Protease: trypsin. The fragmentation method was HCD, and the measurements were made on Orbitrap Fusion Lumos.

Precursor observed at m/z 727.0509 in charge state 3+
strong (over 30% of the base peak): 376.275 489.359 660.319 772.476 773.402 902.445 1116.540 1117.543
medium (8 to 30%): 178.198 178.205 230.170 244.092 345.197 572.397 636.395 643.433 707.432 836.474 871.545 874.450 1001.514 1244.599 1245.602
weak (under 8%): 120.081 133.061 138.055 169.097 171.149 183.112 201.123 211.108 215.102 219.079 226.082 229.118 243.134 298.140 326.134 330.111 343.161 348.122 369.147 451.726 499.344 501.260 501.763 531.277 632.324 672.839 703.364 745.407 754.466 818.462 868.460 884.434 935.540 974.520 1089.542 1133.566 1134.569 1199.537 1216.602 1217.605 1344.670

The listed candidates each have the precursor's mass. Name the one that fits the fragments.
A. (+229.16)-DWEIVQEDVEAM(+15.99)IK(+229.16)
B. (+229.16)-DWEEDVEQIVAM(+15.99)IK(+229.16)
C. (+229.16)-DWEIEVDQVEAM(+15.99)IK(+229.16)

Chosen: C ((+229.16)-DWEIEVDQVEAM(+15.99)IK(+229.16)). How many b and y ions does each candidate match? 11 for A, 7 for B and 14 for C.

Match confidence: very high
Peak annotations:
ion	m/z
internal EV-CO	201.123
internal EV-H2O	211.108
internal VD	215.102
internal AM(+15.99)	219.079
internal EV	229.118
tag ion	230.170
internal EI	243.134
internal DQ	244.092
internal EAM(+15.99)-H2O	330.111
internal VDQ	343.161
b1	345.197
internal EAM(+15.99)	348.122
y1	376.275
y2	489.359
b2	531.277
y3-CH4SO	572.397
a3	632.324
y3	636.395
y4-CH4SO	643.433
b3	660.319
y4	707.432
a4	745.407
y5-CH4SO	772.476
b4	773.402
y5-H2O	818.462
y5	836.474
y6-CH4SO	871.545
a5	874.450
b5-H2O	884.434
b5	902.445
y6	935.540
b6	1001.514
b7	1116.540
b7 isotope	1117.543
a8	1216.602
a8 isotope	1217.605
b8	1244.599
b8 isotope	1245.602